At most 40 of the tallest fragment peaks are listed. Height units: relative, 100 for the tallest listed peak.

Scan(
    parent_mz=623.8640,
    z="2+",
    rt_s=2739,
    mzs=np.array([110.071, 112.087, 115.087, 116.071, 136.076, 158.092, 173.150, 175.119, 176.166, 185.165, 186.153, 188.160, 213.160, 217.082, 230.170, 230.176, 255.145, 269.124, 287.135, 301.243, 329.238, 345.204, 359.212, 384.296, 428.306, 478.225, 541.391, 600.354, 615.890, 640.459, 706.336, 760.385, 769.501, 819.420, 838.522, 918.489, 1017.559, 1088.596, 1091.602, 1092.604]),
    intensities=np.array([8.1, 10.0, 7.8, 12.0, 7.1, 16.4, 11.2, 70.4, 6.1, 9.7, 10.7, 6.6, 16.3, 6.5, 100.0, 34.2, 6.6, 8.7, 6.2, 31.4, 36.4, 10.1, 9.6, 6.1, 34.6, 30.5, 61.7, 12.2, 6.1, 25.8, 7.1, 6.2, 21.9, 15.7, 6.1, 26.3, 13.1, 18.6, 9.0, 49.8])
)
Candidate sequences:
1. (tmt)-VVLVESSER: 99%
Modifications: a TMT 6/10/11-plex tag on the N-terminus
Formula: C51[13C]4H96N13[15N]O18
Calculated mass: 1245.7132 Da
Precursor mass error: +0.2 ppm
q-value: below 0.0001
Protein match: Protoporphyrinogen oxidase (PPOX, P50336)
Protein positions: 30-38
Order not shown by the fragments: S6-E8
Ion assignments:
230.170: intact tag
175.119: y1+
541.391: b3+
329.238: b1+
428.306: b2+
301.243: a1+
478.225: y4+
918.489: y8+
640.459: b4+
769.501: b5+
158.092: y1-NH3+
213.160: int(VL)
819.420: y7+
112.087: immonium R-NH3
185.165: int(VL-CO)
706.336: y6+
217.082: int(ES)
287.135: y2-NH3+
838.522: b6-H2O+

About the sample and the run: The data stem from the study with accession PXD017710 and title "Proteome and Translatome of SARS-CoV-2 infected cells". Origin (species): Homo sapiens. The proteins had been digested by trypsin. MS2 spectra: HCD, acquired on Q Exactive HF.